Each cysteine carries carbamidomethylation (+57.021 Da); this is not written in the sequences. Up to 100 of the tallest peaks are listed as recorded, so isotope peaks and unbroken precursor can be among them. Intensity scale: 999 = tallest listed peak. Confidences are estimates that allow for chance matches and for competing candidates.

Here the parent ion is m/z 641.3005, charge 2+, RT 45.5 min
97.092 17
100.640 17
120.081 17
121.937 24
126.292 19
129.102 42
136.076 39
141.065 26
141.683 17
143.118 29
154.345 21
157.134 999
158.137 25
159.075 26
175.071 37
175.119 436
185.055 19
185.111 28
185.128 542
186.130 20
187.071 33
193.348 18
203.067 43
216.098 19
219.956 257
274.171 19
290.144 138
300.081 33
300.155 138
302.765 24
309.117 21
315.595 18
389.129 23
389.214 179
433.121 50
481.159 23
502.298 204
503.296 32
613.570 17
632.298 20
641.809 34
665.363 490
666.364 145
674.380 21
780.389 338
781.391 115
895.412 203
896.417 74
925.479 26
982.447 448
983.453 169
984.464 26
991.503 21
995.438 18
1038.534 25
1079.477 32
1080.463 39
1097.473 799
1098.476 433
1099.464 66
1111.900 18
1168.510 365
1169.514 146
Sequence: LADSDDYLVDR
Confidence: very high, 99%
Elemental formula: C54H84N14O22; Bonds covered: 10 of 10; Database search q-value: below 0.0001
Fragment ions: y1 (175.119); y2 (290.144); y3 (389.214); y4 (502.298); y5 (665.363); y6 (780.389); y7 (895.412); y8 (982.447); y9 (1097.473); y10 (1168.510); b2 (185.128); b3 (300.155); a2 (157.134); prec-H2O²⁺ (632.298); int AD-CO (159.075); int DS-CO (175.071); int DS-H2O (185.055); int AD (187.071); int DS (203.067); int ADSD (389.129); int DSDD (433.121); int SDDY (481.159); imm Y (136.076); a2 isotope (158.137); b2 isotope (186.130); y5 isotope (666.364); y6 isotope (781.391); y7 isotope (896.417); y8 isotope (983.453); y8 2nd isotope (984.464); y9 isotope (1098.476); y10 isotope (1169.514)

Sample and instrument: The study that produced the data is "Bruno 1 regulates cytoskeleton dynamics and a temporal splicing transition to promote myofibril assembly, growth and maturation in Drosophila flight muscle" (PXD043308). Source species: Drosophila melanogaster. The protein sample was treated with trypsin for digestion. MS instrument: Q Exactive HF | fragmentation: HCD.